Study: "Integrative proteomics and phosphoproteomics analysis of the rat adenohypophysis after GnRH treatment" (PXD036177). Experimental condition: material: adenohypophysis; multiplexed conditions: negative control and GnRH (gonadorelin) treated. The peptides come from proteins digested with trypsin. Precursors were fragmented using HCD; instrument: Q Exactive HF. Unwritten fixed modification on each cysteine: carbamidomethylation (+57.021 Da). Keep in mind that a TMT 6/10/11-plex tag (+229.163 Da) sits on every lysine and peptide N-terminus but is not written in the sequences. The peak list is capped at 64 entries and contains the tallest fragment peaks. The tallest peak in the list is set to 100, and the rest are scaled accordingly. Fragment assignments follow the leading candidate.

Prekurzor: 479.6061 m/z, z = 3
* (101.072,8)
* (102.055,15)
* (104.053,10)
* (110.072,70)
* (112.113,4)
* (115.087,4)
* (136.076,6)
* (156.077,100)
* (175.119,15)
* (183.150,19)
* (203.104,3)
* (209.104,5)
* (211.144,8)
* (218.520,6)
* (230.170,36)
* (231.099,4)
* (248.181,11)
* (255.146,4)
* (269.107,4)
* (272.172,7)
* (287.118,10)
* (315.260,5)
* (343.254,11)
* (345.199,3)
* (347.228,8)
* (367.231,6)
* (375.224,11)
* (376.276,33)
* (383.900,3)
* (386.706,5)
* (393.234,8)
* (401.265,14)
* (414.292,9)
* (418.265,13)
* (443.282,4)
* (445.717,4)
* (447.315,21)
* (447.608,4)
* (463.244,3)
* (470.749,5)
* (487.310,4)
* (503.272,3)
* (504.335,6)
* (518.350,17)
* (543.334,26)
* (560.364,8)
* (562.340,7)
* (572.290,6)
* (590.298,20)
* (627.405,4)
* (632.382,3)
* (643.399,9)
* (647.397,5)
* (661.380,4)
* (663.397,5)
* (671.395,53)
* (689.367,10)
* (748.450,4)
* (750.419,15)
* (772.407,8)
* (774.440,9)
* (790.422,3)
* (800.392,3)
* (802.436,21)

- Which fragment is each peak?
  m/z 376.28: y1 +K
m/z 447.32: y2 +A
m/z 518.35: y3 +A
m/z 647.40: y4 +E
m/z 748.45: y5 +T
m/z 503.27: b3 +EGS
m/z 590.30: b4 +S
m/z 689.37: b5 +V
m/z 790.42: b6 +T
m/z 572.29: b4-H2O
m/z 772.41: b6-H2O
m/z 102.06: Imm-E
m/z 230.17: cleaved tag

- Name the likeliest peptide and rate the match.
  EGSSVTEAAK
Est. probability: 0.99
Alternative assignments: none in contention

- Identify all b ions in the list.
  b3, b4, b5 and b6.

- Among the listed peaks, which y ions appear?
  y1, y2, y3, y4 and y5.